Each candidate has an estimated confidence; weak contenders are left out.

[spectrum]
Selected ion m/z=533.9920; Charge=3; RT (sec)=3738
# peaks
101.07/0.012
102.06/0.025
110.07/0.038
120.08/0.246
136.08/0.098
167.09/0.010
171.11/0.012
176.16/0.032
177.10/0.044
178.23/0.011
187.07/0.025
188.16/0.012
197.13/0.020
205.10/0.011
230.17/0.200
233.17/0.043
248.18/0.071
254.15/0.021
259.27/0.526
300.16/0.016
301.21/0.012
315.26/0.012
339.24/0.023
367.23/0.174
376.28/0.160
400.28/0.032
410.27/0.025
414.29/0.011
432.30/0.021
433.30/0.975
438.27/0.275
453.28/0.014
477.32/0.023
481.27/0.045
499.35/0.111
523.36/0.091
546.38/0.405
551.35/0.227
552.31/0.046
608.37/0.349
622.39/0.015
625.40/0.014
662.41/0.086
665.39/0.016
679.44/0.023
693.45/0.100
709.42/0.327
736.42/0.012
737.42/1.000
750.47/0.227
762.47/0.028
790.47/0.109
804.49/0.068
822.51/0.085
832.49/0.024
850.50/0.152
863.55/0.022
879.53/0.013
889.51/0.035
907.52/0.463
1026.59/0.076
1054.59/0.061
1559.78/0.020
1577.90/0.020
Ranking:
* [TMT6plex]-HALGEIGFIGK[TMT6plex] - 99%
Chemical formula: C69[13C]8H124N16[15N]2O18
Calculated monoisotopic mass: 1598.9550 Da
Mass error: -0.5 ppm
Matched intensity: 78%
Cleavages seen: 10 of 10
Source protein: Sulfite reductase [NADPH] hemoprotein beta-component (cysI, O32213)
Taxon: Bacillus subtilis
Measured neutral mass: 1598.954 Da
Residues the ladder does not order: none
Assignments:
ion	m/z
y1	376.28
y2	433.30
y3	546.38
y4	693.45
y5	750.47
b1	367.23
b2	438.27
b3	551.35
b4	608.37
b5	737.42
b6	850.50
b7	907.52
b8	1054.59
b6-18	832.49
b7-18	889.51
a1	339.24
a2	410.27
a3	523.36
a5	709.42
a6	822.51
a7	879.53
a8	1026.59
internal-LG	171.11
internal-GF-28	177.10
internal-GE	187.07
internal-GF	205.10
internal-LGE	300.16
imm. E	102.06
imm. H	110.07
imm. F	120.08
intact tag	230.17

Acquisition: In terms of species, the sample is from Bacillus subtilis PY79. Sample conditions: strain: PY79; material: mature spores; extract: high pH reversed-phase peptide fraction; fraction: 6. The digesting enzyme was trypsin. Measurements were performed with Orbitrap Fusion as the instrument.